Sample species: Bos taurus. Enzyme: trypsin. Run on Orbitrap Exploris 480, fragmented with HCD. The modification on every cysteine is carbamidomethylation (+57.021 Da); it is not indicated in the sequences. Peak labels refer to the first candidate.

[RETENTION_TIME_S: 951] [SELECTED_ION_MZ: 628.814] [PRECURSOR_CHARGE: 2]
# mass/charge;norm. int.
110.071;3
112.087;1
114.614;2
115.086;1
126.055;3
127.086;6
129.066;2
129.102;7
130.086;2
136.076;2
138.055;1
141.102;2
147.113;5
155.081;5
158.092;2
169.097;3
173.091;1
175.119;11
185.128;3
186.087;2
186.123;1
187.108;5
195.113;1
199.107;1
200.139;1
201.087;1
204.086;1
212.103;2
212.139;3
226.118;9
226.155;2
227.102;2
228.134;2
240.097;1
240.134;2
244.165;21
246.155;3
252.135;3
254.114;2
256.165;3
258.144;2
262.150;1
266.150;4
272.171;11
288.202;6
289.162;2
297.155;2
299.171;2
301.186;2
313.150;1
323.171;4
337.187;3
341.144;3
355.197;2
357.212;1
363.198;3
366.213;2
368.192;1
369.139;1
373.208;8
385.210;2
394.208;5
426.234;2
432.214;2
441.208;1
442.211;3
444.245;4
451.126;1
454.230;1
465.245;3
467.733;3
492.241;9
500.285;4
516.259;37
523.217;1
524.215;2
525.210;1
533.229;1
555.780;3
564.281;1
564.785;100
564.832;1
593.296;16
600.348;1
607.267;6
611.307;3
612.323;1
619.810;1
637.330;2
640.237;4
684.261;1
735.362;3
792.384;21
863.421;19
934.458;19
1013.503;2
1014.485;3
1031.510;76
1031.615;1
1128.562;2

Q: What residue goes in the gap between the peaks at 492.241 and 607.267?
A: The spacing comes out at 115.026. That corresponds to aspartate (D), residue mass 115.027.

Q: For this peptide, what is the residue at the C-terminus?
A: Arginine, i.e. R.

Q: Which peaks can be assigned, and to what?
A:
mz,ion
564.785,y11++
1031.510,y10
516.259,y10++
792.384,y7
863.421,y8
934.458,y9
593.296,y12++
175.119,y1
226.118,b3
492.241,y4
127.086,GP-CO internal
607.267,y5
394.208,b5
155.081,GP internal
323.171,b4
266.150,PPA internal
735.362,y6
465.245,b6
363.198,y3
467.733,y9++
169.097,PA internal
1014.485,y10-NH3
337.187,PPAA internal
252.135,GPP internal
555.780,y11-H2O++
129.066,b2
141.102,PA-CO internal
240.134,PAA internal
1128.562,y11
297.155,PAAG internal
1013.503,y10-H2O
158.092,y1-NH3
432.214,y8++
366.213,a5
619.810,prec-H2O++
195.113,PP internal
112.087,immonium R-NH3
186.123,GK internal
262.150,y2

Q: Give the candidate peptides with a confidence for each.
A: AGPPAAGKDETSR (prob. 99%)

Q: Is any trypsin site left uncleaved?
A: 1 missed: after K8.

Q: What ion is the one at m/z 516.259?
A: The signal at m/z 516.259 is annotated y10++: the last 10 residues (PAAGKDETSR), charge 2+.